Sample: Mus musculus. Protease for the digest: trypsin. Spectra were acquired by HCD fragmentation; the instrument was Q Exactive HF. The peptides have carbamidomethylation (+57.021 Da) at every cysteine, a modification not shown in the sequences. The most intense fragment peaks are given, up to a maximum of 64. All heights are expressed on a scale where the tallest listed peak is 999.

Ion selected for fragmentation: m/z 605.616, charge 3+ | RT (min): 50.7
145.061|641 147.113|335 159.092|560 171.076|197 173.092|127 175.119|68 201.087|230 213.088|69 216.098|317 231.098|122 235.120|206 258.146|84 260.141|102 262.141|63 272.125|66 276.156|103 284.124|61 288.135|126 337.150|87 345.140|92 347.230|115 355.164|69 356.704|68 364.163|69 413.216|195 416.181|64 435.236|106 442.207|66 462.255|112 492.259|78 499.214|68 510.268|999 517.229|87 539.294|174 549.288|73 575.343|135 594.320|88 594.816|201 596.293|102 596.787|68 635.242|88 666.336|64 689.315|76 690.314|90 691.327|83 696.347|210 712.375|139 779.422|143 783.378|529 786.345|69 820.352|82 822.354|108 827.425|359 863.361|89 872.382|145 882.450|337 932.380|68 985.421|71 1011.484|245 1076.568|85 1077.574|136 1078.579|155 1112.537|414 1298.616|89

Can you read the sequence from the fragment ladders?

The precursor ion at m/z 605.616 carries charge 3+, so its neutral mass is 1813.826 Da.

y ladder, starting at 19.018 for water plus a proton, read from the C-terminus:
y1 147.113: +128.095 = K
y2 276.156: +129.043 = E
y3 413.216: +137.060 = H
y4 510.268: +97.052 = P
y5 696.347: +186.079 = W
y6 783.378: +87.031 = S
y7 882.450: +99.072 = V
y8 1011.484: +129.034 = E
y9 1112.537: +101.053 = T
y10 1298.616: +186.079 = W
Last y -> MH+ (whole peptide): 516.22 = a stretch that the mass alone does not identify

The b ions, taken from the N-terminus, build up from a proton (1.007):
b2 145.061: +144.054 = a mass that would fit G + S
b3 216.098: +71.037 = A
b4 345.140: +129.042 = maybe E
b5 416.181: +71.041 = A
b6 517.229: +101.048 = T

Partial sequence: [144.054]A[129.042]ATWTEVSWPHEK.

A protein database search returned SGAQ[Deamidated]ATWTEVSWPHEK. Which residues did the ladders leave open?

SG weighs 144.053, for the gap of 144.054.
Q[Deamidated] weighs 129.043, for the gap of 129.042.
Total: 1813.827 Da calculated, 1813.826 Da from the precursor.

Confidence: 99%
Labelled peaks: 145.061 (b2+); 147.113 (y1+); 159.092 (immonium W); 173.092 (internal AT); 201.087 (internal AQ[Deamidated]); 213.088 (internal TE-H2O); 216.098 (b3+); 231.098 (internal TE); 235.120 (internal PH); 258.146 (y2-H2O+); 260.141 (internal TW-CO); 272.125 (internal AQ[Deamidated]A); 276.156 (y2+); 288.135 (internal TW); 345.140 (b4+); 364.163 (internal PHE); 413.216 (y3+); 416.181 (b5+); 492.259 (y4-H2O+); 499.214 (b6-H2O+); 510.268 (y4+); 517.229 (b6+); 691.327 (y11-H2O++); 696.347 (y5+); 783.378 (y6+); 786.345 (b8-H2O+); 882.450 (y7+); 1011.484 (y8+); 1112.537 (y9+); 1298.616 (y10+)